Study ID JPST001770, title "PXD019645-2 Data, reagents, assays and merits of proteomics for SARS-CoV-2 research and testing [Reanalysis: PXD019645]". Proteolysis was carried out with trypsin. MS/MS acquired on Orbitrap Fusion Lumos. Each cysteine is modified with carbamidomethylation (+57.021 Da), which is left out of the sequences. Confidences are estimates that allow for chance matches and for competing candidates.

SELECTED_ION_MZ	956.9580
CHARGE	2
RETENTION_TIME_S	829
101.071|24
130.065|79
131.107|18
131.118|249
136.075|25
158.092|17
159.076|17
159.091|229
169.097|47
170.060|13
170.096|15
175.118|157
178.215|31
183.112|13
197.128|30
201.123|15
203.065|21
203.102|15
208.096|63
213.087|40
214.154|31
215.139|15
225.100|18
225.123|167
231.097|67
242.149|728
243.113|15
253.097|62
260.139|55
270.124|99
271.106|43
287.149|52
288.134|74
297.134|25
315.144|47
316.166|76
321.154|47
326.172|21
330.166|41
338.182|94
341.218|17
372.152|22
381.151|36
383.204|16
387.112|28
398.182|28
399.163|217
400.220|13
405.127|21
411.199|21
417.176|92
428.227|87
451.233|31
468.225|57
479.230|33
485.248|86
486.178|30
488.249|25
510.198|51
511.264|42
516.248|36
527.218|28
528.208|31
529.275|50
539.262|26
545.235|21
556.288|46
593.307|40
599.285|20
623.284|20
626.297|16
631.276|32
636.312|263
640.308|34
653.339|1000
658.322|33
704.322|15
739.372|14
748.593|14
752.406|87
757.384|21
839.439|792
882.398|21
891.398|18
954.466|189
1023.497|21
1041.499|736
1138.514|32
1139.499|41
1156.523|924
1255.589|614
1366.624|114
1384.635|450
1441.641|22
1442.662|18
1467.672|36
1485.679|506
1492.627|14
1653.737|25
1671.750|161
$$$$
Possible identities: {"LQWTEVDSDSVPAFYR": "99%"}
PTMs: none | Chemical formula: C87H125N21O28 | Monoisotopic mass: 1911.9003 Da | Matched intensity: 87% | Bond coverage: 14 of 15 | Neutral mass: 1911.901 Da | Stretches of unproven order: L1-Q2
Fragment ions:
immonium Q 101.071
immonium Y 136.075
y_1-NH3 158.092
immonium W 159.091
int(PA) 169.097
y_1 175.118
int(VP) 197.128
int(DS) 203.065
int(TE-CO) 203.102
int(TE-H2O) 213.087
a_2 214.154
b_2-NH3 225.123
int(TE) 231.097
b_2 242.149
int(WT-CO) 260.139
int(WT-H2O) 270.124
int(QW-CO) 287.149
int(WT) 288.134
int(QW) 315.144
int(PAF) 316.166
y_2-NH3 321.154
int(TEV) 330.166
y_2 338.182
int(WTE-H2O) 399.163
int(DSDS) 405.127
b_3-NH3 411.199
int(WTE) 417.176
b_3 428.227
y_3-NH3 468.225
int(PAFY) 479.230
y_3 485.248
b_4-H2O 511.264
int(WTEV) 516.248
b_4 529.275
y_4-NH3 539.262
int(QWTE) 545.235
y_4 556.288
y_5-NH3 636.312
b_5-H2O 640.308
y_5 653.339
b_5 658.322
b_6-H2O 739.372
y_6 752.406
b_6 757.384
y_7 839.439
y_8 954.466
y_9 1041.499
y_10-H2O 1138.514
y_10-NH3 1139.499
y_10 1156.523
y_11 1255.589
y_12-H2O 1366.624
y_12 1384.635
y_13-H2O 1467.672
y_13 1485.679
y_14-H2O 1653.737
y_14 1671.750